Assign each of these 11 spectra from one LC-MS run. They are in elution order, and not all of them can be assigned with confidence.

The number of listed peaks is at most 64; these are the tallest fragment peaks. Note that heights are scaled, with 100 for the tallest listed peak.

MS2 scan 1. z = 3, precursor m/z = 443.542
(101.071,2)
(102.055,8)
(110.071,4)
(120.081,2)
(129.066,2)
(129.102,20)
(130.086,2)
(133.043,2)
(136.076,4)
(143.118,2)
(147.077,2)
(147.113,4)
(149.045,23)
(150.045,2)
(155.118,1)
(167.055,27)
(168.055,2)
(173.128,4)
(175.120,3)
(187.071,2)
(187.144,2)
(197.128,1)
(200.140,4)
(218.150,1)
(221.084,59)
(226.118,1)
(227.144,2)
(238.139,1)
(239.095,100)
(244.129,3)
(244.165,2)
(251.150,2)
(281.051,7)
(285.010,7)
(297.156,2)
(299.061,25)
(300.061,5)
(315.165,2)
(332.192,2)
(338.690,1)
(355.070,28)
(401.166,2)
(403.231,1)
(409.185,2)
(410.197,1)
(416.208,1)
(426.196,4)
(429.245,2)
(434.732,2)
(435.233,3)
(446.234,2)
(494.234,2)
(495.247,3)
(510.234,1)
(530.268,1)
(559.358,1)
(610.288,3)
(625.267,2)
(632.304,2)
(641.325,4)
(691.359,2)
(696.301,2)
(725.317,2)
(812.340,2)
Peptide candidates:
#1 AKGLM(+15.99)SDDYNAK - 90%
Marked peaks:
y1-H2O: 129.102
Imm-Y: 136.076
y1: 147.113
b2: 200.140
y5: 610.288
y3-NH3: 315.165
y7: 812.340
b3-H2O^2+: 120.081
y1-NH3: 130.086
y6: 725.317
y3: 332.192
y2: 218.150

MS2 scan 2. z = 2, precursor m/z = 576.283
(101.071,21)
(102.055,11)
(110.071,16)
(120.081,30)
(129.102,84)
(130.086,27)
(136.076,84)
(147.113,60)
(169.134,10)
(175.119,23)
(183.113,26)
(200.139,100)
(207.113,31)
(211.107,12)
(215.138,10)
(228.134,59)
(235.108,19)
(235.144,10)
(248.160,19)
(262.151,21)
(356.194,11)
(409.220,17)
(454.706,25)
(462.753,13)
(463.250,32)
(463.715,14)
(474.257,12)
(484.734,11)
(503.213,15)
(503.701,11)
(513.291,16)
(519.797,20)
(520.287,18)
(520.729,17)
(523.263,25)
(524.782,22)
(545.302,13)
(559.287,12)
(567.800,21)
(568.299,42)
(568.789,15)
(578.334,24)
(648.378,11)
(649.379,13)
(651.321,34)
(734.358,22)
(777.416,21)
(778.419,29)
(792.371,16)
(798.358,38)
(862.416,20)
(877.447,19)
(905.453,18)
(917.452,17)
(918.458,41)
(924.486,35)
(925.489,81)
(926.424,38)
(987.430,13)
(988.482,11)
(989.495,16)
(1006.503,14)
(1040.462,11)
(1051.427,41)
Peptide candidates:
#1 YASELNPETK - 99%
Marked peaks:
y1-H2O: 129.102
Imm-Y: 136.076
y1: 147.113
a2: 207.113
y1-NH3: 130.086
b2: 235.108
y2: 248.160
y8: 917.452
b9-H2O: 987.430
y4: 474.257
y9: 988.482
Imm-E: 102.055

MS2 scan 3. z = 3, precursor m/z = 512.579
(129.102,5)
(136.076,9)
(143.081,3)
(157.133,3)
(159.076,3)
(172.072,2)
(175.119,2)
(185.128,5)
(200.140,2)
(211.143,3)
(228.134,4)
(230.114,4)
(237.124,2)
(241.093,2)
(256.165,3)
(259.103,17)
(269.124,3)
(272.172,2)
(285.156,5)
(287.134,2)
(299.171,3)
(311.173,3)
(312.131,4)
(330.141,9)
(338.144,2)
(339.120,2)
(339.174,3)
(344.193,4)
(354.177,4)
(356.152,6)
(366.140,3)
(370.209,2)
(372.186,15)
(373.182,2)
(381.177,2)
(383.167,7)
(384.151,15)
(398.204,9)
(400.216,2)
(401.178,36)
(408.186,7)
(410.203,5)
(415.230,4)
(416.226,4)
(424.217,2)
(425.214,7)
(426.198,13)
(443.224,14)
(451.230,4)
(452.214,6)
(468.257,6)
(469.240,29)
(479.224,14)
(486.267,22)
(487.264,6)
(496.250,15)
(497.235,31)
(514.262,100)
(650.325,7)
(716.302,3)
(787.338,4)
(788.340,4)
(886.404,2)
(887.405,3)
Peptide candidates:
#1 HFDGTTGAVYASPGR - 90%
Marked peaks:
b6^2+: 330.141
Imm-Y: 136.076
y6: 650.325
y5: 487.264
b8: 787.338
y4: 416.226
b7: 716.302
y1: 175.119
b9: 886.404

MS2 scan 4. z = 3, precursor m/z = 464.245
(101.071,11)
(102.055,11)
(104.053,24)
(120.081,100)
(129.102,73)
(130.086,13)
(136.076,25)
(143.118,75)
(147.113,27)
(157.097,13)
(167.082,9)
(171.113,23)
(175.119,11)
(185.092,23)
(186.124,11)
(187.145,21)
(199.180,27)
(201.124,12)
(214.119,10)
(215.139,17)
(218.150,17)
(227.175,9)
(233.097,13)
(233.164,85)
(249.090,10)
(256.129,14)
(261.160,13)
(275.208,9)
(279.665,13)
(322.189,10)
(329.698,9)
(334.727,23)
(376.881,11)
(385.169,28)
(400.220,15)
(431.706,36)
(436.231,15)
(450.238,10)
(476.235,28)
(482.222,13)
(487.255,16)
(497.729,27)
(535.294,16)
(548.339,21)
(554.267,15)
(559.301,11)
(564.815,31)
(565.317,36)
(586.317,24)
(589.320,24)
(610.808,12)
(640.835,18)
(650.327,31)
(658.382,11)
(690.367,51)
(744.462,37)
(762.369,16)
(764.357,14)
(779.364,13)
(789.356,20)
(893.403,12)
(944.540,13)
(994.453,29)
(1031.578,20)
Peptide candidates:
#1 AVLLTEDEMNKK - 99%
Marked peaks:
a2: 143.118
y1-H2O: 129.102
y8: 994.453
y1: 147.113
y8^2+: 497.729
Imm-M: 104.053
b2: 171.113
y9^2+: 554.267
y6: 764.357
y1-NH3: 130.086
y7: 893.403
y10^2+: 610.808
Imm-E: 102.055
y2: 275.208

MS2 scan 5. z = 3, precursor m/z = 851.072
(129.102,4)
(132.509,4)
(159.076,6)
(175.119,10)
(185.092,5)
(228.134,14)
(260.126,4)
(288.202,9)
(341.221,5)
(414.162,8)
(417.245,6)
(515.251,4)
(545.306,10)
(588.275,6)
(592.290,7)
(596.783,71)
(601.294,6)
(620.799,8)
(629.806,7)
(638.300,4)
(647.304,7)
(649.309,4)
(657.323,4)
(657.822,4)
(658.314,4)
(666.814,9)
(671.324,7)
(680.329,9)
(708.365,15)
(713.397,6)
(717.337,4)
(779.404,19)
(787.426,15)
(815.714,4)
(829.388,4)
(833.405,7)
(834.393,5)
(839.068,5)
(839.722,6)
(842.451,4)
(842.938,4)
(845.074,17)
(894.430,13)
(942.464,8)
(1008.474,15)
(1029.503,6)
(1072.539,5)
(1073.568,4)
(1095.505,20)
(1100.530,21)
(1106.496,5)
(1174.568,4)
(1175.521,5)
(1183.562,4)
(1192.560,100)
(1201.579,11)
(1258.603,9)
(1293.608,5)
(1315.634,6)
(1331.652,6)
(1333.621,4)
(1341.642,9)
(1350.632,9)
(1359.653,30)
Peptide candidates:
#1 INLTRDNDSATGTPSNDAYQEIR - 99%
Marked peaks:
y10: 1192.560
y10^2+: 596.783
b13: 1359.653
b10: 1100.530
y9: 1095.505
y6: 779.404
precursor-H2O^3+: 845.074
y5: 708.365
y8: 1008.474
b2: 228.134
y7: 894.430
b11: 1201.579
y1: 175.119
y4: 545.306
b12: 1258.603
b13^2+: 680.329
y2: 288.202
y12: 1350.632
b13-H2O: 1341.642
y12-H2O^2+: 666.814
internal PSND: 414.162
b12-H2O^2+: 620.799
b8: 942.464
b13-H2O^2+: 671.324
b12^2+: 629.806
b11-H2O^2+: 592.290
y11^2+: 647.304
internal SA: 159.076
b11^2+: 601.294
b6: 713.397
b9: 1029.503
y10-NH3^2+: 588.275
a13: 1331.652
y3: 417.245
y10-NH3: 1175.521
y11: 1293.608
a10: 1072.539
internal PS: 185.092
b3: 341.221
b11-H2O: 1183.562
y11-H2O^2+: 638.300
y13-H2O^2+: 717.337
b9^2+: 515.251
internal SAT: 260.126
b16^2+: 829.388

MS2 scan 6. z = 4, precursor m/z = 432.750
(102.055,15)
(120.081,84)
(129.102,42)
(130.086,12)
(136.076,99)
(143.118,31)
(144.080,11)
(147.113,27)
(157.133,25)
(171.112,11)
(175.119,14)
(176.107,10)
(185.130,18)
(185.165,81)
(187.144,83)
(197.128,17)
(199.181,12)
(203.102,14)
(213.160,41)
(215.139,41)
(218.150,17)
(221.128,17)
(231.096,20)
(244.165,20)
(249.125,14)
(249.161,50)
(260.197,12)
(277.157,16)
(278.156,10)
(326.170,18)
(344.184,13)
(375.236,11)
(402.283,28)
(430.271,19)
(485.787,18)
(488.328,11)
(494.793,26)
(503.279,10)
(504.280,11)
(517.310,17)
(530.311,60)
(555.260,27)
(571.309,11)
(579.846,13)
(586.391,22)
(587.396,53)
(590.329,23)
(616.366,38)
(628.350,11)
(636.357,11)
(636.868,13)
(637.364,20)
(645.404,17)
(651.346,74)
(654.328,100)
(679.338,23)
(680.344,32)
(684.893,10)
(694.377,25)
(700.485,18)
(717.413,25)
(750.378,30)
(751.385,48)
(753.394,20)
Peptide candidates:
#1 QVLNEVAESLSRKVR - 75%
#2 anything else - 25%
Marked peaks:
y3: 402.283
y12^2+: 694.377
y11^2+: 637.364
Imm-E: 102.055
y1: 175.119
y11-H2O^2+: 628.350
Apparently also in the isolation window: ITEINVAETLKDVRK, 4+, precursor 433.00. Ions: y1 147.113, b2 215.139, b3 344.184, y4 517.310, b5 571.309, y5 645.404

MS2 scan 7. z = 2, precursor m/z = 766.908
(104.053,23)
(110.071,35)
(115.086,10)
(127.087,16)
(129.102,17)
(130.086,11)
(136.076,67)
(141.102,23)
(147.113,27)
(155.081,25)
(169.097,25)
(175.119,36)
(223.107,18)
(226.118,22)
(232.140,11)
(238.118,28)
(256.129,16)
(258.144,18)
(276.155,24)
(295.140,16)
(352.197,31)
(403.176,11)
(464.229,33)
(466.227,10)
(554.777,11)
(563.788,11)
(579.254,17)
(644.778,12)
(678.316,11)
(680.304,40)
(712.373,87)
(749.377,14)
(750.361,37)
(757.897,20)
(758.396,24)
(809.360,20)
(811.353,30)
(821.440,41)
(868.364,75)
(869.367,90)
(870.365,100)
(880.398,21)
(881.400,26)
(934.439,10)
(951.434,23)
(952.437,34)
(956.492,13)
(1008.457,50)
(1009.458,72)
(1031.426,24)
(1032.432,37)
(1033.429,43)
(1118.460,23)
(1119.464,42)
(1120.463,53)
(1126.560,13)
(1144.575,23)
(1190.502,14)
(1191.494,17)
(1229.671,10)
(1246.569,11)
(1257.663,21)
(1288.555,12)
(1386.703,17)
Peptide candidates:
#1 RLGNGVDPFSTIEK - 90%
Marked peaks:
b7: 712.373
y7: 821.440
y1: 147.113
precursor-NH3^2+: 758.396
y2: 276.155
b11: 1144.575
b12: 1257.663
precursor-H2O^2+: 757.897
y2-H2O: 258.144
b13: 1386.703
y1-H2O: 129.102
b11-H2O: 1126.560
b9: 956.492
b11-H2O^2+: 563.788
y1-NH3: 130.086
a12: 1229.671
Apparently also in the isolation window: TLHPDNMAAGPASYGMTDTMGR, 3+, precursor 765.34. Ions: y1 175.119, y2 232.140, b3 352.197, y4 464.229, y5 579.254, b6 678.316, y6 680.304, b7 809.360, y8 868.364, b8 880.398, b9 951.434, b10 1008.457, y9 1031.426, y10 1118.460

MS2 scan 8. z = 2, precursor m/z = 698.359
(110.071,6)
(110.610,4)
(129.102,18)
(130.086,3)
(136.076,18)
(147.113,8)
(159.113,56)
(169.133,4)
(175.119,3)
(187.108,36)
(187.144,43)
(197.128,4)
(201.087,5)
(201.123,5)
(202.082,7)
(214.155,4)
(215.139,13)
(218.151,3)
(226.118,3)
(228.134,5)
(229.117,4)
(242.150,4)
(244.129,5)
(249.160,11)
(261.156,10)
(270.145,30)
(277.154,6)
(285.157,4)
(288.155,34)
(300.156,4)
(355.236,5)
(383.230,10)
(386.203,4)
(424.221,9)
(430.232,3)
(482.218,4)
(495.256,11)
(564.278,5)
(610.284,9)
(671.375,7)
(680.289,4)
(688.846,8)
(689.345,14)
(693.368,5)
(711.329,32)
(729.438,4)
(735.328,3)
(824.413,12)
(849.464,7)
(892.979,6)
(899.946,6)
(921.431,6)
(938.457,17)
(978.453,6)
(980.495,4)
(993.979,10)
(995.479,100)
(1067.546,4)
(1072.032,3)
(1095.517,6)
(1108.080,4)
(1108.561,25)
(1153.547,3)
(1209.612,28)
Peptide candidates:
#1 SVTIGNITDAYNK - 99%
Marked peaks:
y9: 995.479
a2: 159.113
internal TI-CO: 187.144
b2: 187.108
b3: 288.155
y6: 711.329
b3-H2O: 270.145
y11: 1209.612
y10: 1108.561
y1-H2O: 129.102
Imm-Y: 136.076
y8: 938.457
internal TI: 215.139
y7: 824.413
y4: 495.256
b4-H2O: 383.230
y2: 261.156
y5: 610.284
y3: 424.221
y1: 147.113
y9-NH3: 978.453
y8-NH3: 921.431
internal VT: 201.123
y2-NH3: 244.129
internal NI: 228.134
internal IGN: 285.157
internal TI-H2O: 197.128
internal TIGN: 386.203
y1-NH3: 130.086

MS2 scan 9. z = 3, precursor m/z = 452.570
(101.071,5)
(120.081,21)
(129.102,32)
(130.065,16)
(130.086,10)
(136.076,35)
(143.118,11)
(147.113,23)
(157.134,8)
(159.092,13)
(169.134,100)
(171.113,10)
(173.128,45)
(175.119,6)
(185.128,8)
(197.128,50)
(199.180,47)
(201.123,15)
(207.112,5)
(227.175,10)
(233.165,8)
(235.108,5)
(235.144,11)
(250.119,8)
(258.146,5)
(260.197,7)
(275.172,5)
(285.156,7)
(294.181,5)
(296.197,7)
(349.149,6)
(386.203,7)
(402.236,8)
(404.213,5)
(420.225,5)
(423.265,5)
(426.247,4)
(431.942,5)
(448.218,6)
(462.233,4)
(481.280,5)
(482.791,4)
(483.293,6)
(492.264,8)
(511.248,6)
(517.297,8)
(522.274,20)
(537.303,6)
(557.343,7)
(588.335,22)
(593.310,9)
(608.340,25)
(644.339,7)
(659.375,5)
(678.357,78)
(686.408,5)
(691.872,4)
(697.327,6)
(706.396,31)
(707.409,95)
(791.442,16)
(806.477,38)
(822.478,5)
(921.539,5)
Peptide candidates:
#1 APEVNWAAIEQK - 90%
Marked peaks:
y1-H2O: 129.102
y1: 147.113
y5: 588.335
Imm-W: 159.092
y1-NH3: 130.086
y4: 517.297
y3-H2O: 386.203
b6: 697.327
b5: 511.248
y3: 404.213
y2-NH3: 258.146
y6: 659.375
Imm-Q: 101.071
y2: 275.172

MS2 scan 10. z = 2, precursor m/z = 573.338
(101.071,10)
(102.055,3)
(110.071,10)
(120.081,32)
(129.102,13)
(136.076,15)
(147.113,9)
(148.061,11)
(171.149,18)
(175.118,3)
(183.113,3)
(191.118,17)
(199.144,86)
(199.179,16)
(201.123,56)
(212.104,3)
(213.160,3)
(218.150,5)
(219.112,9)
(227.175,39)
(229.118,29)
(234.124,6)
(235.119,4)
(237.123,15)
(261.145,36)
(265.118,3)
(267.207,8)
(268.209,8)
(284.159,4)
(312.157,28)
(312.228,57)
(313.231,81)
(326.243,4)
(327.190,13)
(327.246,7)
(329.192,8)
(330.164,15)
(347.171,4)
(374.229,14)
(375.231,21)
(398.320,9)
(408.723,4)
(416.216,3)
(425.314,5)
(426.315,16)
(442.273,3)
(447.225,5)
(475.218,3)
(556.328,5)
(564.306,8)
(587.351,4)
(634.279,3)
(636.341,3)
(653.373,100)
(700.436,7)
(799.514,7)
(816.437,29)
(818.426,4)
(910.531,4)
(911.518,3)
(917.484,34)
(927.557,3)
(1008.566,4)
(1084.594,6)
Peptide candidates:
#1 FAQVINNLVK - 90%
Marked peaks:
Imm-F: 120.081
a2: 191.118
y1-H2O: 129.102
Imm-Q: 101.071
b2: 219.112
y1: 147.113
y6: 700.436
b3: 347.171
y5: 587.351
y8-NH3: 910.531
y8: 927.557
Apparently also in the isolation window: DLTYPNIGPR, 2+, precursor 573.30. Ions: y1 175.118, b2 229.118, y3 329.192, b3 330.164, y6 653.373, y7 816.437, y8 917.484

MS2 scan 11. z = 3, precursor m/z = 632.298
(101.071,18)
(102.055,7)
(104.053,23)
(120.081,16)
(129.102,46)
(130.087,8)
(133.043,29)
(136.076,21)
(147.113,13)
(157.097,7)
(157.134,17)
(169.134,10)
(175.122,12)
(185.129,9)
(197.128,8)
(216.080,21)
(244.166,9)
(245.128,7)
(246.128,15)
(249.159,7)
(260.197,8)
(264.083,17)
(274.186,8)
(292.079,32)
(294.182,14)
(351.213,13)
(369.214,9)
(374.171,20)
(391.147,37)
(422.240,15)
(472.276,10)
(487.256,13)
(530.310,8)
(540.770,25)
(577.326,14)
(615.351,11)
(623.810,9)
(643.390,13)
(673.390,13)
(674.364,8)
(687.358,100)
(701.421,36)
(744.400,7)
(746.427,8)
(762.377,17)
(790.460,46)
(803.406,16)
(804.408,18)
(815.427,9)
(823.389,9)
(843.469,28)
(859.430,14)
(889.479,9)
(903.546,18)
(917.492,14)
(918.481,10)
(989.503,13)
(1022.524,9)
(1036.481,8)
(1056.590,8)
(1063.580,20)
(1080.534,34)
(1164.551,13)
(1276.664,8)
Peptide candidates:
#1 C(+57.02)MVMPPVPFGAHNPGQR - 90%
Marked peaks:
y13^2+: 687.358
b3: 391.147
y10: 1080.534
b2: 292.079
a1: 133.043
y10^2+: 540.770
Imm-M: 104.053
Imm-Q: 101.071
a2: 264.083
Imm-F: 120.081
internal PPV: 294.182
y1: 175.122
y12: 1276.664

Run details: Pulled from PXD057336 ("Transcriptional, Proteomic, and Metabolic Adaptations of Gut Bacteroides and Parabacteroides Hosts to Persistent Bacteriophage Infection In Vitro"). The sample was digested using trypsin. The spectra come from Orbitrap Exploris 480, and fragmentation was by HCD.